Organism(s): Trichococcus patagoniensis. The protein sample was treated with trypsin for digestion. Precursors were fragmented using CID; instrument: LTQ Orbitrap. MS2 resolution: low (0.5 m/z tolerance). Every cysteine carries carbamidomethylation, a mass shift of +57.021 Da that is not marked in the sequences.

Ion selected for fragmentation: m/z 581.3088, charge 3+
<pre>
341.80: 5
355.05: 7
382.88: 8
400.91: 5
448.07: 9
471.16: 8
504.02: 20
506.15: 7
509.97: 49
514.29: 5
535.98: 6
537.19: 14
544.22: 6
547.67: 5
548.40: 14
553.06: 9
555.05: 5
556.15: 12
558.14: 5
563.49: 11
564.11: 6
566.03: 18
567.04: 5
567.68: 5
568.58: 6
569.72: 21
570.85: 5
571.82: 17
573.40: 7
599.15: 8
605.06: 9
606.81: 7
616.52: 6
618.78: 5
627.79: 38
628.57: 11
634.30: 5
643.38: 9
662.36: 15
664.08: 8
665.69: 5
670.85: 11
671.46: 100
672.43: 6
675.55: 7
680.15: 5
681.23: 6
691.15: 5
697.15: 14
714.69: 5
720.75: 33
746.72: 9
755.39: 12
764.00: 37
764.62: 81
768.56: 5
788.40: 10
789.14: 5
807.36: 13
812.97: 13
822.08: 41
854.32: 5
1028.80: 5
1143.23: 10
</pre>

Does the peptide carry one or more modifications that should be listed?
No, there is none to report.

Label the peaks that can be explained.
448.07  y12^3
509.97  y14^3
548.40  y15^3
563.49  b11-H2O^2
627.79  y11^2
662.36  y12-H2O^2
671.46  y12^2
681.23  b7-H2O
720.75  y13^2
755.39  y14-H2O^2
764.62  y14^2
812.97  y15-H2O^2
822.08  y15^2

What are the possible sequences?
1. VDSVSPNKSNDKPVQK [firm, 99%]

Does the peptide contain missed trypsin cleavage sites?
Missed sites: 1, after K8.

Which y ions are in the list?
y11, y12, y13, y14 and y15.

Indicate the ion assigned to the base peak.
You are looking at y12^2 at m/z 671.46, which corresponds to the last 12 residues (SPNKSNDKPVQK), charge 2+.

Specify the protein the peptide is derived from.
Translation initiation factor IF-2 (infB, A0A2T5IKA0), residues 151 to 166.